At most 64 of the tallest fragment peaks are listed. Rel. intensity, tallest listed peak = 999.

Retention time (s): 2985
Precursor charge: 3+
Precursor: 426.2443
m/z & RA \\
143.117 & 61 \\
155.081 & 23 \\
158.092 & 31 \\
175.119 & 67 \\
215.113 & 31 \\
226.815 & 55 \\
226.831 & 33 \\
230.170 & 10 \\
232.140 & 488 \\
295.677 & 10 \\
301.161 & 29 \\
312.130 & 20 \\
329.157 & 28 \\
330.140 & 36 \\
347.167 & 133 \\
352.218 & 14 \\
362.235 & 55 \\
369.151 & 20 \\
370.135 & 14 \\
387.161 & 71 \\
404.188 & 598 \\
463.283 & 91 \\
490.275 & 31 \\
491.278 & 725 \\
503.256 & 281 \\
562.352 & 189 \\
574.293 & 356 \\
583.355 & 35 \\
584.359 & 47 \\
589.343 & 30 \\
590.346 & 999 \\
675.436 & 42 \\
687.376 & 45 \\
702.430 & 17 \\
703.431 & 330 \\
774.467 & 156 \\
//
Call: [+304.2071]-GEVLAVGN[+0.9840]GR [99%]
Mods: a TMTpro tag on the N-terminus and deamidation on N8 | Mass error: +0.2 ppm | Bond coverage: 9 of 9 | Observed mass: 1275.711 Da
Explained peaks: 590.346 (b3), 491.278 (b2), 404.188 (y4), 232.140 (y2), 574.293 (y6), 703.431 (b4), 503.256 (y5), 562.352 (a3), 774.467 (b5), 347.167 (y3), 463.283 (a2), 387.161 (y4-NH3), 175.119 (y1), 362.235 (b1), 687.376 (y7), 675.436 (a4), 330.140 (y3-NH3), 158.092 (y1-NH3), 215.113 (y2-NH3), 329.157 (y3-H2O)

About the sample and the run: Protease used: trypsin. Instrument | Orbitrap Fusion Lumos.